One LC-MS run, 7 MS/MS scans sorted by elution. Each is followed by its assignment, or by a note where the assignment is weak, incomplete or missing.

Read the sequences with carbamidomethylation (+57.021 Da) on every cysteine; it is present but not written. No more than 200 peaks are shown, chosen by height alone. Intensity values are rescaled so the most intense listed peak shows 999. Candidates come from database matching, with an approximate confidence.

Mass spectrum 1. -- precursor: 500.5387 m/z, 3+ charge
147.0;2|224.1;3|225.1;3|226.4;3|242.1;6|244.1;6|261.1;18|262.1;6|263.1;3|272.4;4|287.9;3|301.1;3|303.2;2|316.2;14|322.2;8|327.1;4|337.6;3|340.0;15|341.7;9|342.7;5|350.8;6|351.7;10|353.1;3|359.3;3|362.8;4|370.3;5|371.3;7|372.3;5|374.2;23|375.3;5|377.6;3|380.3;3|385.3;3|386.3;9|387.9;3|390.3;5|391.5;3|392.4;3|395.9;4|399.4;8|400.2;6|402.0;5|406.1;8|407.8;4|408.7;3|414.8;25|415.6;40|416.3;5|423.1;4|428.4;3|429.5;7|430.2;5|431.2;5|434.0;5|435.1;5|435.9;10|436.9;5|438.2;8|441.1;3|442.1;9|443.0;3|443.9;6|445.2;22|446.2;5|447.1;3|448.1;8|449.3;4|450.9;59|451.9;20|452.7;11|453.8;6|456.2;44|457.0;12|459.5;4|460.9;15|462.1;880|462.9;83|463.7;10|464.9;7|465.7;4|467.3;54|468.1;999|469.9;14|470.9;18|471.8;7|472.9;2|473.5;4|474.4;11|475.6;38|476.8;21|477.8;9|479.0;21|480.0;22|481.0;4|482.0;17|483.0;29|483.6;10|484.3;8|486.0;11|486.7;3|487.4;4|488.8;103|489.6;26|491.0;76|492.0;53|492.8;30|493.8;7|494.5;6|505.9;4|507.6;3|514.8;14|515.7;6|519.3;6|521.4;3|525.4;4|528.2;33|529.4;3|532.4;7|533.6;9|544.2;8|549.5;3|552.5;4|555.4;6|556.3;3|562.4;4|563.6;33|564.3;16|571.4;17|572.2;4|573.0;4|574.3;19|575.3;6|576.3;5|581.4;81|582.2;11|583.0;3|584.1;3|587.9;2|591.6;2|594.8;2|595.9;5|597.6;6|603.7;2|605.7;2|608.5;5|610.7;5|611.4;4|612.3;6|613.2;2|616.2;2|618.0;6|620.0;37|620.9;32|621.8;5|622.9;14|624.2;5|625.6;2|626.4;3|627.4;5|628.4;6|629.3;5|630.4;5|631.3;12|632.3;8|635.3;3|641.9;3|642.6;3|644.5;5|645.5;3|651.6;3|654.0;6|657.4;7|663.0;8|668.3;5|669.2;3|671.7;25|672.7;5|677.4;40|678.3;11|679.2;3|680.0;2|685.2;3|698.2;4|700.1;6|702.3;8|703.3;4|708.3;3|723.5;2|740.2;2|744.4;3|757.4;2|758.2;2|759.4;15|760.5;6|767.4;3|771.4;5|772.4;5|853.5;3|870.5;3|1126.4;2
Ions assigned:
- y3, 374.2
- y3 isotope, 375.3
- b7-H3PO4++, 414.8
- y4, 445.2
- y4 isotope, 446.2
- prec-H3PO4+++, 468.1
- b8++, 528.2
- b9++, 563.6
- b11++, 677.4
Proposed peptides:
1. HMQM(+15.99)SS(+79.97)QEALNK	low
2. HM(+15.99)QMSS(+79.97)QEALNK	low
The peaks do not settle the modification site.
Measured neutral mass: 1498.594 Da

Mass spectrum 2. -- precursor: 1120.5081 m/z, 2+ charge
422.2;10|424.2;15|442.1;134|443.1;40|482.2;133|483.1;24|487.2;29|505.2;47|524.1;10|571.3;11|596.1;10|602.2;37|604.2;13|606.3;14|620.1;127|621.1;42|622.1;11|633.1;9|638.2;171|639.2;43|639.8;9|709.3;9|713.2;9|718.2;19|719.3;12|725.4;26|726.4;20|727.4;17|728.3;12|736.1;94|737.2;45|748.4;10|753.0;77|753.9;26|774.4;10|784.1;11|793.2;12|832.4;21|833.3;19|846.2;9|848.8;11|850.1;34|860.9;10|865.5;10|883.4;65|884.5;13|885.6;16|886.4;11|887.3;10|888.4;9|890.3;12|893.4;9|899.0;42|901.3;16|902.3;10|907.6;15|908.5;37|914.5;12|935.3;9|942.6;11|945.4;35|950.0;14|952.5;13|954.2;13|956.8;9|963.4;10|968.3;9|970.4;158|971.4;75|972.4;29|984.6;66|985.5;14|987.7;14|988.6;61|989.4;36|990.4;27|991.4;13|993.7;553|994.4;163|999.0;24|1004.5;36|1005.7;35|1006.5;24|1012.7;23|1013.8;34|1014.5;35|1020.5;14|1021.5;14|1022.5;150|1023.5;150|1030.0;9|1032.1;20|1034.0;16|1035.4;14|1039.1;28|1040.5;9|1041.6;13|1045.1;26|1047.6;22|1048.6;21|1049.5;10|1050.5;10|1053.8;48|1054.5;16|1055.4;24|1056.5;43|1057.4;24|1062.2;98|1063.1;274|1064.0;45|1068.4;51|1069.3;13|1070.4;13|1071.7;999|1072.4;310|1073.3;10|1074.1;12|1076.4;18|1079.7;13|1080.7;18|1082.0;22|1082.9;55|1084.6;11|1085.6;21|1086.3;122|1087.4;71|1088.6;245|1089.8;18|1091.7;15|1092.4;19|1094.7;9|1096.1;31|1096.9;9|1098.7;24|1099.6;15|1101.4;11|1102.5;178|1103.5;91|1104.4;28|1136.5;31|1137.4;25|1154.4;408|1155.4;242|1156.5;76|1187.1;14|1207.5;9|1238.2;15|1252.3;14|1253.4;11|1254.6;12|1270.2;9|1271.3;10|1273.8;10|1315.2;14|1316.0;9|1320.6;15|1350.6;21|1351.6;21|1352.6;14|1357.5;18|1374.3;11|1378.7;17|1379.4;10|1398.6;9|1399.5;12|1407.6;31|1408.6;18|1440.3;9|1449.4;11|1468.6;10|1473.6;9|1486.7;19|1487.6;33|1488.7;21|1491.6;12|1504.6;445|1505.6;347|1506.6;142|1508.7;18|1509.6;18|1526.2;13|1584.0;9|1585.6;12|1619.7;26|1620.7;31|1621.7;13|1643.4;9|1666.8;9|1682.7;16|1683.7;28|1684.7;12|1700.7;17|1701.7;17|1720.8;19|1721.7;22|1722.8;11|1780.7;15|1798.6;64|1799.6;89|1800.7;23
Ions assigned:
- y4, 442.1
- y4 isotope, 443.1
- b6, 621.1
- b6 isotope, 622.1
- b7-H3PO4, 638.2
- b7-H3PO4 isotope, 639.2
- b7, 736.1
- b7 isotope, 737.2
- y8, 883.4
- y8 isotope, 884.5
- y9, 970.4
- y9 isotope, 971.4
- y20++, 993.7
- y10, 1057.4
- b11-H2O, 1068.4
- b11-H2O isotope, 1069.3
- prec-H3PO4++, 1071.7
- b11, 1086.3
- b11 isotope, 1087.4
- y11-H2O, 1136.5
- y11, 1154.4
- y11 isotope, 1155.4
- y13, 1350.6
- y13 isotope, 1351.6
- y14, 1407.6
- y14 isotope, 1408.6
- y15-NH3, 1487.6
- y15-NH3 isotope, 1488.7
- y15, 1504.6
- y15 isotope, 1505.6
- y16, 1619.7
- y16 isotope, 1620.7
- b18-H3PO4, 1700.7
- b18-H3PO4 isotope, 1701.7
- b18, 1798.6
- b18 isotope, 1799.6
Proposed peptides:
1. SS(+79.97)PPATDPGPVPSSPSQEPPTK	moderate
2. S(+79.97)SPPATDPGPVPSSPSQEPPTK	very low
The peaks do not settle the modification site.
Measured neutral mass: 2239.002 Da

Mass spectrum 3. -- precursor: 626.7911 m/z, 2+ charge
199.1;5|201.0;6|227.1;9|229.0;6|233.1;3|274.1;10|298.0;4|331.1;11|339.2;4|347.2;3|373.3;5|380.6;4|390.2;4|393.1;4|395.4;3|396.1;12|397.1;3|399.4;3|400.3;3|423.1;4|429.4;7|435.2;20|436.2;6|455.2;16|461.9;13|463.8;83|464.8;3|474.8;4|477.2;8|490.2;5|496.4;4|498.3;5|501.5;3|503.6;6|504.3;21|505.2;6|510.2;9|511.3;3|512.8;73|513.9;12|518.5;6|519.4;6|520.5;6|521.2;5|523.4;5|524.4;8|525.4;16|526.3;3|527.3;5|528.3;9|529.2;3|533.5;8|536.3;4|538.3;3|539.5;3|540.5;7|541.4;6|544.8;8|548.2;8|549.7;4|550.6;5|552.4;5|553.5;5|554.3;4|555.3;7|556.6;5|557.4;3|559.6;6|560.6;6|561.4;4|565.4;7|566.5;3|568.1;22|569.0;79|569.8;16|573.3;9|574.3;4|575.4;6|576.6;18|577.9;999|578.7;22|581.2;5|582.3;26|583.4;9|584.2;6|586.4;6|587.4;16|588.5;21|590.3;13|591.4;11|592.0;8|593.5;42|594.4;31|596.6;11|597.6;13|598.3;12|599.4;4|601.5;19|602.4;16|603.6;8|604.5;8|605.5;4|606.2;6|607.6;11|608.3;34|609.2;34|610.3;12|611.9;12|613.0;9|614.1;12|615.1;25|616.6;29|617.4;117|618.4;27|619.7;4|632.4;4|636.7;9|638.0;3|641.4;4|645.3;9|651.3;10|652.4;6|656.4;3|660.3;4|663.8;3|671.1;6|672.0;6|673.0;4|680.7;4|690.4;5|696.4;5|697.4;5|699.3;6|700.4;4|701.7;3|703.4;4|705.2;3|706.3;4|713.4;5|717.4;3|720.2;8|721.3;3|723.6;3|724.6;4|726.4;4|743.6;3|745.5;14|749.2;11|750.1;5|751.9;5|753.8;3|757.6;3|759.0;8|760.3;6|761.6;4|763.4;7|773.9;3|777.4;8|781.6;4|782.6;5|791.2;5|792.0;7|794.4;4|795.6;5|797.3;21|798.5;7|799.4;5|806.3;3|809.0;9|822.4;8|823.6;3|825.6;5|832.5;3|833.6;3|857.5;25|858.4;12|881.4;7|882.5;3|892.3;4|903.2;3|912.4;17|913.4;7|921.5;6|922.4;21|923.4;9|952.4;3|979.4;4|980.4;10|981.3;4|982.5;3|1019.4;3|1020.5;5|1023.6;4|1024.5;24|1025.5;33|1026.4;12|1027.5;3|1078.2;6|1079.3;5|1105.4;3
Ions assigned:
- y8-H3PO4++, 463.8
- y4, 504.3
- y4 isotope, 505.2
- y8++, 512.8
- prec-H3PO4++, 577.9
- prec-H2O++, 617.4
- y7, 857.5
- y7 isotope, 858.4
- y8, 1024.5
Proposed peptides:
1. DLS(+79.97)PQQMVVR	high
Modified residues: phosphorylation on S3; Elemental formula: C49H86N15O19PS; Backbone bonds with an ion: 3 of 9; Measured neutral mass: 1251.568 Da

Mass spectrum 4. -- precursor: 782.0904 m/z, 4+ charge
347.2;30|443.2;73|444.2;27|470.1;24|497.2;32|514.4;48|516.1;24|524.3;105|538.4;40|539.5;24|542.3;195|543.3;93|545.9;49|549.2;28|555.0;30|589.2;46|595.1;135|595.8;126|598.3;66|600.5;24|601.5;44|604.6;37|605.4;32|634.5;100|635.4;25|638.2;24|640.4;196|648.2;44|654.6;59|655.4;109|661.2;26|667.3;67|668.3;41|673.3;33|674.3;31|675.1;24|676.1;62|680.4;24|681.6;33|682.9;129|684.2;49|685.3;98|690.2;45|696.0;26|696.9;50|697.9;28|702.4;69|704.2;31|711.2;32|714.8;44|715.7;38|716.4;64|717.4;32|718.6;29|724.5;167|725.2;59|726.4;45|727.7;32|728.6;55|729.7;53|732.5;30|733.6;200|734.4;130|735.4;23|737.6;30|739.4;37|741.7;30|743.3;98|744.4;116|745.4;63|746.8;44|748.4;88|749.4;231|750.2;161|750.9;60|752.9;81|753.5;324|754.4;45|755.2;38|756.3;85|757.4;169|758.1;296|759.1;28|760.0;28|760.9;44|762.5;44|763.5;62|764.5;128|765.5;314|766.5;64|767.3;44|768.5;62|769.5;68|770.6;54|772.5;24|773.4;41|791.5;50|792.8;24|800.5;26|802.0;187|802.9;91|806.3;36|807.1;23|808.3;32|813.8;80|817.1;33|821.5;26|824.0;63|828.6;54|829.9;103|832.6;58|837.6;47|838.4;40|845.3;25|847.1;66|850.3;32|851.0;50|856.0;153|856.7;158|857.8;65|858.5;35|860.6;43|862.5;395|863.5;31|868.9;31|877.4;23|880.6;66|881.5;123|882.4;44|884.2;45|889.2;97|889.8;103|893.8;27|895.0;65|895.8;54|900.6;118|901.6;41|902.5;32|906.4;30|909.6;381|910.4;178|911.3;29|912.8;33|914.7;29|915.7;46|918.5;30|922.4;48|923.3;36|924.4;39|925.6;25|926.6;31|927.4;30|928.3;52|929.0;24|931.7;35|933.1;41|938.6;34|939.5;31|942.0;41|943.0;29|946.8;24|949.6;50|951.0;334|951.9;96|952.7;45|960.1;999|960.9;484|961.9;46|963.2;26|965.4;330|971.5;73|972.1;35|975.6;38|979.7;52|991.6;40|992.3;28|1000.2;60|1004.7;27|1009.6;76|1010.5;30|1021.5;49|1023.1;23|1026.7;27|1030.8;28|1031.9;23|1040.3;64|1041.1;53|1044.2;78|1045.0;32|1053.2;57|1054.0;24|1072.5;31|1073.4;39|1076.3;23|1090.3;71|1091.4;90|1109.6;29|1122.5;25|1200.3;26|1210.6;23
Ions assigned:
- b5-H2O or y8++, 524.3
- b5, 542.3
- b5 isotope, 543.3
- y5, 589.2
- y17+++, 640.4
- y12-H3PO4++, 724.5
- b15-H2O++, 753.5
- y6, 756.3
- y13++, 802.0
- y23+++ or y24-H3PO4+++, 862.5
- y16++ or b19-H3PO4++, 909.6
- y17++, 960.1
- b9, 1021.5
- b10-NH3, 1091.4
Proposed peptides:
1. TLEVVS(+79.97)PSQSVTGSAGHTPYYQS(+79.97)PTDEK	low
2. TLEVVS(+79.97)PSQSVTGSAGHT(+79.97)PYYQSPTDEK	very low
3. TLEVVSPS(+79.97)QSVTGSAGHTPYYQS(+79.97)PTDEK	very low
The peaks do not settle the modification site.
Measured neutral mass: 3124.332 Da

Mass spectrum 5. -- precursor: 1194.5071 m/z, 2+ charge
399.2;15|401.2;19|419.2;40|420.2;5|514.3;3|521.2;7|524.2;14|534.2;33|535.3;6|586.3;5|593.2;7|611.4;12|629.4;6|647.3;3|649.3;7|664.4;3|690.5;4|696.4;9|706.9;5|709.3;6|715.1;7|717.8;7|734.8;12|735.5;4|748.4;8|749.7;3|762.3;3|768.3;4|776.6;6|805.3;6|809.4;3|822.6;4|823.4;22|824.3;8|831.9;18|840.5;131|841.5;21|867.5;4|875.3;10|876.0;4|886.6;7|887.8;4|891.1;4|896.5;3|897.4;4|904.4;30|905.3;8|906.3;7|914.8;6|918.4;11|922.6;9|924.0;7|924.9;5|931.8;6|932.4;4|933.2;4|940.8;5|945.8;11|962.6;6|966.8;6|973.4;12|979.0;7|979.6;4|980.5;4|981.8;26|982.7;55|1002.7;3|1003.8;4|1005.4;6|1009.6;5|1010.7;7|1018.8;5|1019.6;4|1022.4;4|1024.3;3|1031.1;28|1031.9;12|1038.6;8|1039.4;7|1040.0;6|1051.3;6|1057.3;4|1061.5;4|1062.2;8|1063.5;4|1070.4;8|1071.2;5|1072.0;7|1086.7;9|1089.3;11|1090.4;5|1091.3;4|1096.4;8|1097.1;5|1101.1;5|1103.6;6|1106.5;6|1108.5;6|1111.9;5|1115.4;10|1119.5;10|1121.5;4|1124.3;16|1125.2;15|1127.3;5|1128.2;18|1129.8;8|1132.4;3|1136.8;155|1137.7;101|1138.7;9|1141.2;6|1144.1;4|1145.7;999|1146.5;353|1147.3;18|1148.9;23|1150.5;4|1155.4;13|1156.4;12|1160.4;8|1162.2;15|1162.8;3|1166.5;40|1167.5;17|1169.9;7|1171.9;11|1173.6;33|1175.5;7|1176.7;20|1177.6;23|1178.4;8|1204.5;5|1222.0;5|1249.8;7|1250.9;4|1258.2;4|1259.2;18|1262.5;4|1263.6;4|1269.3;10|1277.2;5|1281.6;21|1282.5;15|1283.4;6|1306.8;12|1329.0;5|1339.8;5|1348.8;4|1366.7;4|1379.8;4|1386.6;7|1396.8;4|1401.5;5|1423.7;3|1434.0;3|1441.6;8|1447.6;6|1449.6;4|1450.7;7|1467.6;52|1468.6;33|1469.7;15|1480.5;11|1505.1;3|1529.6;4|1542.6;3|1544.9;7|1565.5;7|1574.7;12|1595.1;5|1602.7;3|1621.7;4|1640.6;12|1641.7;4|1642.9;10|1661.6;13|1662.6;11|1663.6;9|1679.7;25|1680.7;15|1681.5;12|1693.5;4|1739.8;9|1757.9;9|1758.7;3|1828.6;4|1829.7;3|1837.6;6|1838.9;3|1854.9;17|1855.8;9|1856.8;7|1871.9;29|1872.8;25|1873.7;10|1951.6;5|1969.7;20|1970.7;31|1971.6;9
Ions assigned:
- y4, 419.2
- y4 isotope, 420.2
- y5, 534.2
- y5 isotope, 535.3
- b8-H3PO4, 823.4
- b8-H3PO4 isotope, 824.3
- y14++, 840.5
- y8, 904.4
- y8 isotope, 905.3
- y17-H3PO4++, 981.8
- y17++, 1031.1
- prec-H3PO4++, 1145.7
- y10, 1166.5
- y10 isotope, 1167.5
- y11, 1281.6
- y11 isotope, 1282.5
- y12, 1467.6
- y12 isotope, 1468.6
- y14, 1679.7
- y14 isotope, 1680.7
- b16-H3PO4, 1871.9
- b16-H3PO4 isotope, 1872.8
Proposed peptides:
1. (+42.01)-AVDTLS(+79.97)PDWDFDRVDDGSQK	moderate
2. (+42.01)-AVDT(+79.97)LSPDWDFDRVDDGSQK	very low
The peaks do not settle the modification site.
Measured neutral mass: 2387.000 Da

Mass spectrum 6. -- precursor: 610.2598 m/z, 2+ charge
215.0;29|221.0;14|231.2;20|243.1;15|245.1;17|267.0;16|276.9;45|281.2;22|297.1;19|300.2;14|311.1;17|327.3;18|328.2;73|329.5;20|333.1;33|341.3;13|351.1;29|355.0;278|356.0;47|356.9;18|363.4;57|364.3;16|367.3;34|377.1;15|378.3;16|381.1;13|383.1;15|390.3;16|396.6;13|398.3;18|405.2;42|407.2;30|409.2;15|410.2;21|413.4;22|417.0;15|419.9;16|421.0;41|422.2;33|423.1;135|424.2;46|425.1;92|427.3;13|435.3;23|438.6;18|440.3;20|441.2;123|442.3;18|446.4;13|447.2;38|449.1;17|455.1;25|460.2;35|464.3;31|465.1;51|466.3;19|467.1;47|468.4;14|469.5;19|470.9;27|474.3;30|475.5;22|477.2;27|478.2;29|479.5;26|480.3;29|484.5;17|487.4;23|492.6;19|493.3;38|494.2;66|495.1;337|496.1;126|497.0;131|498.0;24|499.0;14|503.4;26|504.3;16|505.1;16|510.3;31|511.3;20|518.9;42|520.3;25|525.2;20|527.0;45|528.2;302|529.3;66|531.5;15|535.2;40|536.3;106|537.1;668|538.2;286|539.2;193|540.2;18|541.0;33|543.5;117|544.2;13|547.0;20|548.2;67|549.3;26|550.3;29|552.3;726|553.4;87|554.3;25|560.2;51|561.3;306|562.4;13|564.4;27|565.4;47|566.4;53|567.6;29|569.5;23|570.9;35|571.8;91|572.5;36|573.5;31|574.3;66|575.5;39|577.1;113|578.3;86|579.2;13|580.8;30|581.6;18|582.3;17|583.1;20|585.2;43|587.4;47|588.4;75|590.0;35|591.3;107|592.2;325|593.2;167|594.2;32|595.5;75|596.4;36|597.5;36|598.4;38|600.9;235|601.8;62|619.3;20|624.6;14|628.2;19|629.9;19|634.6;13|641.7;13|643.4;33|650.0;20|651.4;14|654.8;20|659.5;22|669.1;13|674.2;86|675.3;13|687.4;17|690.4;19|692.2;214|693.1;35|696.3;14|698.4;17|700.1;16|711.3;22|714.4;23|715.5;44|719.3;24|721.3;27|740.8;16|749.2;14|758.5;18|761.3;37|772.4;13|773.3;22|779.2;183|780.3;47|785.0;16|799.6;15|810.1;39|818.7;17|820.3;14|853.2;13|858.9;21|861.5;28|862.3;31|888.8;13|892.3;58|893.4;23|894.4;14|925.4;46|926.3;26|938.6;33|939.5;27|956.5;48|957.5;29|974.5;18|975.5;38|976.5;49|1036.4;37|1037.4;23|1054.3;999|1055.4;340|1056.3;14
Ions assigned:
- b2, 215.0
- b3, 328.2
- y3, 410.2
- b4-H2O, 423.1
- b4-H2O isotope, 424.2
- b4, 441.2
- b4 isotope, 442.3
- b5-H2O, 510.3
- b5, 528.2
- b5 isotope, 529.3
- prec-H3PO4++, 561.3
- y5-H2O, 674.2
- y5-H2O isotope, 675.3
- y5, 692.2
- y5 isotope, 693.1
- y6, 779.2
- y6 isotope, 780.3
- y7, 892.3
- y7 isotope, 893.4
- b8, 925.4
- b8 isotope, 926.3
- b9-H3PO4, 956.5
- b9-H3PO4 isotope, 957.5
- b9, 1054.3
- b9 isotope, 1055.4
Proposed peptides:
1. TLLLSS(+79.97)DDEF	high
2. TLLLS(+79.97)SDDEF	very low
The peaks do not settle the modification site.
Modified residues: phosphorylation on S6; Elemental formula: C50H79N10O23P; Backbone bonds with an ion: 7 of 9; Measured neutral mass: 1218.505 Da

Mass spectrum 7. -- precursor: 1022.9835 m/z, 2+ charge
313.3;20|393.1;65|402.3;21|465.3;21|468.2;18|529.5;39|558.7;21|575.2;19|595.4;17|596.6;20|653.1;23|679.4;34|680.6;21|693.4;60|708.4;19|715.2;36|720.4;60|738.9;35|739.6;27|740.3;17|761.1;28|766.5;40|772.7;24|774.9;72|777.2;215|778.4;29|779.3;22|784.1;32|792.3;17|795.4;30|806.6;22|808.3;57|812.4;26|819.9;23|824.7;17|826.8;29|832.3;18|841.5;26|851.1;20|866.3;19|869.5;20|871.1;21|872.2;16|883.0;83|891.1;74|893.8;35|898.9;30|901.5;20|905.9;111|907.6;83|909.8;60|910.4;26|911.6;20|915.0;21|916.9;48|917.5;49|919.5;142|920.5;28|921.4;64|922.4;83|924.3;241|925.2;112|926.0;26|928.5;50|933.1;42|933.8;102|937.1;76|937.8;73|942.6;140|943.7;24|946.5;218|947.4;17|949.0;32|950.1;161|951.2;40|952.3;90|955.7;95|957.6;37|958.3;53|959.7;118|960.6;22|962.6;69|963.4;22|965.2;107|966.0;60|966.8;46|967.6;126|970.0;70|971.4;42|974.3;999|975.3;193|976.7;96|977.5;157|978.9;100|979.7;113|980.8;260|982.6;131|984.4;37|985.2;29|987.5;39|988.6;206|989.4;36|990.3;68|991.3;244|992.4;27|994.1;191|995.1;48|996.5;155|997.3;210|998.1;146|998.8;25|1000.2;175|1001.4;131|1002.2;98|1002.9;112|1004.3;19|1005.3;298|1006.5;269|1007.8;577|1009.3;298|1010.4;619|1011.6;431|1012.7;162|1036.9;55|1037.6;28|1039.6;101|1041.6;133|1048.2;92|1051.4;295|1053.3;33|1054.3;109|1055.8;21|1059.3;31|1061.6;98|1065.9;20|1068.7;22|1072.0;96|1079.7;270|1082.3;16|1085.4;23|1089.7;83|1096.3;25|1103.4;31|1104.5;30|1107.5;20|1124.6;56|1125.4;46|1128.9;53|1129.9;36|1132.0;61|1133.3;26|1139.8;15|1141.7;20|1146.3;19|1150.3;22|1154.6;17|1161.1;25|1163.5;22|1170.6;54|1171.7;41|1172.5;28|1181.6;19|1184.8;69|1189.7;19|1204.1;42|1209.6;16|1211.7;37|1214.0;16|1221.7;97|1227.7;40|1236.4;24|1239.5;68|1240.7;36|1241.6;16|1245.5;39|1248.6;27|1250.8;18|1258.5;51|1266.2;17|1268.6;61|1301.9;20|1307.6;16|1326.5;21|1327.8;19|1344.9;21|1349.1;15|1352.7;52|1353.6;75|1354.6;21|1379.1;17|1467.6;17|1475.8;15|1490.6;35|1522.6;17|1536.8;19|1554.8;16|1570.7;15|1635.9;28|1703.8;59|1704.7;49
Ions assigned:
- y3-H3PO4, 313.3
- b6-H3PO4, 595.4
- y7-H3PO4, 679.4
- b6, 693.4
- b7-H3PO4, 708.4
- y6, 720.4
- y7, 777.2
- b9-H3PO4, 910.4
- b9-H3PO4 isotope, 911.6
- b8, 921.4
- y8, 924.3
- y8 isotope, 925.2
- prec-H3PO4++, 974.3
- b9-H2O, 990.3
- y9, 1037.6
- y10, 1124.6
- y10 isotope, 1125.4
- y11-H3PO4, 1141.7
- b11-H3PO4, 1170.6
- b11-H3PO4 isotope, 1171.7
- y11-H2O, 1221.7
- b12-H3PO4, 1227.7
- b11, 1268.6
- y12, 1352.7
- b16-H3PO4, 1703.8
- b16-H3PO4 isotope, 1704.7
Proposed peptides:
1. LPS(+79.97)ISDLDSIFGPVLS(+79.97)PK	moderate
2. LPSIS(+79.97)DLDSIFGPVLS(+79.97)PK	very low
The peaks do not settle the modification site.
Measured neutral mass: 2043.952 Da

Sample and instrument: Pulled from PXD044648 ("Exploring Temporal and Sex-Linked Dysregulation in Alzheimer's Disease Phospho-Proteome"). Material from Mus musculus was analysed. Conditions of this sample: material: hippocampus; time: 9 months of age; extract: TiO2-enriched phosphopeptides. The digesting enzyme was trypsin. Fragmentation: CID; instrument: LTQ Orbitrap Elite. Fragment m/z values are accurate only to about 0.5.